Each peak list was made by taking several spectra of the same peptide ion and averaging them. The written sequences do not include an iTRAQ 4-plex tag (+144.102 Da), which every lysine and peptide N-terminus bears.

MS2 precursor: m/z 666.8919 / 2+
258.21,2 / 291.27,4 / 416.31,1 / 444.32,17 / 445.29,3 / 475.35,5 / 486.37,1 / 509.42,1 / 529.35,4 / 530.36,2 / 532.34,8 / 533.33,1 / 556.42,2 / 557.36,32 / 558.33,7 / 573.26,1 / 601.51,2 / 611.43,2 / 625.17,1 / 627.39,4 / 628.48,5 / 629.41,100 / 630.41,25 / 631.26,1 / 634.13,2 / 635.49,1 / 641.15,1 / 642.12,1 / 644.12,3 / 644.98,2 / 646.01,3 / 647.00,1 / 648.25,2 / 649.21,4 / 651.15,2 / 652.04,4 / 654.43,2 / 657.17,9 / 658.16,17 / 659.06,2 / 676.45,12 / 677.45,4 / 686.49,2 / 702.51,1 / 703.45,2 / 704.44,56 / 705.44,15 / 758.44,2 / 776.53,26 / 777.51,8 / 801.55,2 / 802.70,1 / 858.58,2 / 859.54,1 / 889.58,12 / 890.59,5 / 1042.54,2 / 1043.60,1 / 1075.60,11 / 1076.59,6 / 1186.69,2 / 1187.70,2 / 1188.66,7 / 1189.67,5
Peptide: IGELFPGPSK [secure, 99%]
Chemical formula: C57[13C]6H101N13[15N]2O16; Calculated monoisotopic mass: 1331.7693 Da; Matched intensity: 81%; Backbone bonds with an ion: 7 of 9; Protein match: Magnesium protoporphyrin IX methyltransferase, chloroplastic (CHLM, Q9SW18); Residues: 259-268; Order not shown by the fragments: G2-E3, P8-S9
Peak annotations:
291.27  y1
475.35  y3
532.34  y4
629.41  y5
776.53  y6
889.58  y7
1075.60  y9
258.21  b1
444.32  b3
557.36  b4
704.44  b5
801.55  b6
858.58  b7
1042.54  b9
611.43  y5-18
529.35  a4
676.45  a5
658.16  parent-18^2
533.33  y4+i
558.33  b4+i
630.41  y5+i
705.44  b5+i
777.51  y6+i
802.70  b6+i
859.54  b7+i
890.59  y7+i
1043.60  b9+i
1076.59  y9+i

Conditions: Source organism: Arabidopsis thaliana. How were the ions fragmented? By CID. Expect fragment mass errors of up to 0.5 m/z.